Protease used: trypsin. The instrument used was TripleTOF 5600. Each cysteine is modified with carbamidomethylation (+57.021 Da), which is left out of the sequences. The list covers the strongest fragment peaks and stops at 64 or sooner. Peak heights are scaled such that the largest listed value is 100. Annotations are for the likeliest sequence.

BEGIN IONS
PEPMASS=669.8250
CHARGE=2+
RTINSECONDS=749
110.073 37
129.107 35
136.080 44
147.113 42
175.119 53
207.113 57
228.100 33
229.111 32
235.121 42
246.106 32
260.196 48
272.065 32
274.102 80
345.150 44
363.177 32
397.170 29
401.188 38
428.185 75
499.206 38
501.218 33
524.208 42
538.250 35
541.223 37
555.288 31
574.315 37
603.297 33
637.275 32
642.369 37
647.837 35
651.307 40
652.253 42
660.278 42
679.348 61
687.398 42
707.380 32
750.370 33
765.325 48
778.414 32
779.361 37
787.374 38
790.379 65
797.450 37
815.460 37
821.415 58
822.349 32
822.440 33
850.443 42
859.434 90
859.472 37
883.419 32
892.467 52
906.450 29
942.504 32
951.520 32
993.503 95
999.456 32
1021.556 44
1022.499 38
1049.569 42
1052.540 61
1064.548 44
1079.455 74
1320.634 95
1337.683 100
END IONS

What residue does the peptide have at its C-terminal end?
That is lysine (K).

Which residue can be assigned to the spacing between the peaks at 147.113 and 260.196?
Difference 113.083, in line with leucine or isoleucine (L/I) (residue mass 113.084).

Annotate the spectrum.
y1 +K 147.113
y2 +L 260.196
y6 574.315
y7 +L 687.398
y8 +Q 815.460
y10 +PH 1049.569
b5 652.253
b6 +L 765.325
b7 +G 822.349
b10 +AAD 1079.455
y8-H2O 797.450
b2-H2O 272.065
H immonium 110.073

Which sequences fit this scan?
#1 (+42.01)-SCPHQLGAADLK (0.99)

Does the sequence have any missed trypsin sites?
Zero missed sites.

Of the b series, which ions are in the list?
b5, b6, b7 and b10.

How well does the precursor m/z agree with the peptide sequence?
The calculated value is m/z 669.8272, and the resulting error is -3.2 ppm.